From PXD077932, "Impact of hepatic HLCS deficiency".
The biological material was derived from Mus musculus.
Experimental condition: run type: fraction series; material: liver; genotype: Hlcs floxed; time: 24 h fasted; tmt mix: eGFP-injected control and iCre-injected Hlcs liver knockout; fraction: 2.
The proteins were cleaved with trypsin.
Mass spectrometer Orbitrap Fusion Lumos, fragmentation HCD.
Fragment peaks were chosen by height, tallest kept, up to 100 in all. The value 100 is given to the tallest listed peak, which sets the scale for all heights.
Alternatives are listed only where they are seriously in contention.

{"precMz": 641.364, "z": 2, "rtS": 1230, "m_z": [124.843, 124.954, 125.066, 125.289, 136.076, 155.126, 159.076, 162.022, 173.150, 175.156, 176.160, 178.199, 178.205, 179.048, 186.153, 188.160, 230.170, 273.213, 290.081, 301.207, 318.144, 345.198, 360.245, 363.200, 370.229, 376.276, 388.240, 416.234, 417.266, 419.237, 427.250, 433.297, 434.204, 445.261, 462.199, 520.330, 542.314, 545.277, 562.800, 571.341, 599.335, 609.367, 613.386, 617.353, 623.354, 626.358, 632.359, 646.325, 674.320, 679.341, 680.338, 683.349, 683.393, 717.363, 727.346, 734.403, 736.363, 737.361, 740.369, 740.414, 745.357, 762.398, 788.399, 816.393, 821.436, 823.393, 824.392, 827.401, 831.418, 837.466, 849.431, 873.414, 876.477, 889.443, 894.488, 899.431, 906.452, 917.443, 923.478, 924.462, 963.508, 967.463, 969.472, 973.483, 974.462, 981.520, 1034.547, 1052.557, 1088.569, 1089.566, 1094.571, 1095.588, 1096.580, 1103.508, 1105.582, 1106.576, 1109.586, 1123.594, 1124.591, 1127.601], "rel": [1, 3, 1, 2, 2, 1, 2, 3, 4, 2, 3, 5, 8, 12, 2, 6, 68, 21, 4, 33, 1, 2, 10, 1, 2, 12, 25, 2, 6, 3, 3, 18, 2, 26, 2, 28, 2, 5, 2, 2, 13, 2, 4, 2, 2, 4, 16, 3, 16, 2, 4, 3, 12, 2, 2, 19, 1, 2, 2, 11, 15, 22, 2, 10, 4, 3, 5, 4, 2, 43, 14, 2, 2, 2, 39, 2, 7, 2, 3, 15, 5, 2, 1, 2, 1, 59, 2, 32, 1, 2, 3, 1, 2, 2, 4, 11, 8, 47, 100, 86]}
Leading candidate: (tmt)-ASGPGYSGK(tmt) (very strong, 99%)
Modified residues: a TMT 6/10/11-plex tag on the N-terminus and a TMT 6/10/11-plex tag on K9
Molecular formula: C51[13C]8H94N12[15N]2O17
Calculated monoisotopic mass: 1280.7130 Da
Share of listed intensity explained: 52%
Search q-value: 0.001
Protein match: N-acetyltransferase family 8 member 2 (Nat8f2, Q8CHQ9)
Position in protein: 221-229
Taxon: Mus musculus
Neutral mass: 1280.713 Da
Specificity: one end was not made by the enzyme
Labelled peaks: 376.276 y1; 433.297 y2; 520.330 y3; 683.393 y4; 740.414 y5; 837.466 y6; 419.237 y6^2+; 894.488 y7; 981.520 y8; 301.207 b1; 388.240 b2; 445.261 b3; 542.314 b4; 599.335 b5; 762.398 b6; 849.431 b7; 906.452 b8; 876.477 y7-18; 963.508 y8-18; 370.229 b2-18; 427.250 b3-18; 831.418 b7-18; 273.213 a1; 360.245 a2; 417.266 a3; 571.341 a5; 734.403 a6; 821.436 a7; 632.359 parent-18^2+; 318.144 int. PGY; 462.199 int. PGYSG; 136.076 imm. Y; 230.170 intact tag